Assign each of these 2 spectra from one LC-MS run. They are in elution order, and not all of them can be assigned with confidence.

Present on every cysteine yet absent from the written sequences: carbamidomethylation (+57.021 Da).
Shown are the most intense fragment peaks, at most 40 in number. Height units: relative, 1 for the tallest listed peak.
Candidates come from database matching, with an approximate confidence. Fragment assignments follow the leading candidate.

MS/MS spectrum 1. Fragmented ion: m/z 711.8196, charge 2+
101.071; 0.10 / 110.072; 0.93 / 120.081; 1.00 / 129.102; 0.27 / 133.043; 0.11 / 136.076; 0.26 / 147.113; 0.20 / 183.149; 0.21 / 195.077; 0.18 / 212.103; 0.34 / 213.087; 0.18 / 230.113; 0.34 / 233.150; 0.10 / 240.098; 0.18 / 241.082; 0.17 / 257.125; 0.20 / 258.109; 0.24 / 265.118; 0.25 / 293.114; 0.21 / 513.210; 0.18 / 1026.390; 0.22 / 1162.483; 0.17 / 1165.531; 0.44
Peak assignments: no ion series assigned
Best candidate: unknown

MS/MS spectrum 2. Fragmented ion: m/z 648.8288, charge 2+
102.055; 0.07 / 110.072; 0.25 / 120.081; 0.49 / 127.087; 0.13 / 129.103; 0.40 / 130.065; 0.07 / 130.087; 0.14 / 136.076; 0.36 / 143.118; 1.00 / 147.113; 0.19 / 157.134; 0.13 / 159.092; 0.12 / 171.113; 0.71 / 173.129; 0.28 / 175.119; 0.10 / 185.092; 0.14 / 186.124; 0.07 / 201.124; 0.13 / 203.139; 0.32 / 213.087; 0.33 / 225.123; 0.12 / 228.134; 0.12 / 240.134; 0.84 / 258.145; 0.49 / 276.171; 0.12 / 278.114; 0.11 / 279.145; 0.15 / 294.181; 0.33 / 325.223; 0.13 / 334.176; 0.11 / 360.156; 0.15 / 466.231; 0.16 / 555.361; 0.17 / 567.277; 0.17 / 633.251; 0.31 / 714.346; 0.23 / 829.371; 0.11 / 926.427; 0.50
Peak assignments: no ion series assigned
Best candidate: unidentified

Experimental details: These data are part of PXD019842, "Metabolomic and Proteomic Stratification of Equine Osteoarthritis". Taxon: Equus caballus. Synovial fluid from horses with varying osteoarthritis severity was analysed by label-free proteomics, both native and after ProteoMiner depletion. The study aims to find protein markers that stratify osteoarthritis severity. Conditions of this sample: material: synovial fluid; extract: ProteoMiner depleted. The protease used was trypsin. Instrument of acquisition: Q Exactive.